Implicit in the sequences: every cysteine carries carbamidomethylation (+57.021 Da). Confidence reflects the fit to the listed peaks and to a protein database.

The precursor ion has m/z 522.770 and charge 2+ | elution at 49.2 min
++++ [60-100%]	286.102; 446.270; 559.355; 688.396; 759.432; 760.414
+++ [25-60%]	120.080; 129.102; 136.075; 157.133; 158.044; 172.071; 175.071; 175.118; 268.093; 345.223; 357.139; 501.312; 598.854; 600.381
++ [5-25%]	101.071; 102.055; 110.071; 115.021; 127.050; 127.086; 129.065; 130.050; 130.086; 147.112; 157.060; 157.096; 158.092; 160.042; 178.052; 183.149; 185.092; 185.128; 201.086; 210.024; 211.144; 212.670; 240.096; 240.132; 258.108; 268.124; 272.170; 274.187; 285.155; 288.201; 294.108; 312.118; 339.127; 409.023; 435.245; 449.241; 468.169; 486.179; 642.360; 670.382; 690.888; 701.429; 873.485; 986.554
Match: [+27.9949]-EQAELTGLR [75%]; else [+27.9949]-EQAELTGIR [15%]
The I/L forms fit the peaks equally well.
Observed mass: 1043.525 Da
Peak identities, taking the likeliest candidate:
- b2, 286.102
- y7, 759.432
- y6, 688.396
- y5, 559.355
- y4, 446.270
- y1, 175.118
- b3, 357.139
- y3, 345.223
- b2-H2O, 268.093
- b1, 158.044
- immonium Q, 101.071
- b4, 486.179
- a2, 258.108
- y6-H2O, 670.382
- internal AE, 201.086
- immonium E, 102.055
- y2, 288.201
- y1-NH3, 158.092
- b3-H2O, 339.127
- y8-H2O^2+, 435.245
- a1, 130.050
- b4-H2O, 468.169

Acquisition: Organisms in this study: Mus musculus and Rattus norvegicus. Recorded for this sample: material: brain plasma membrane-enriched fraction; genotype: TRPC1 knockout; treatment: affinity purification with anti-TRPC1 antibodies (1A+1B); extract: solubilised in ComplexioLyte CL-91. Proteolysis: trypsin.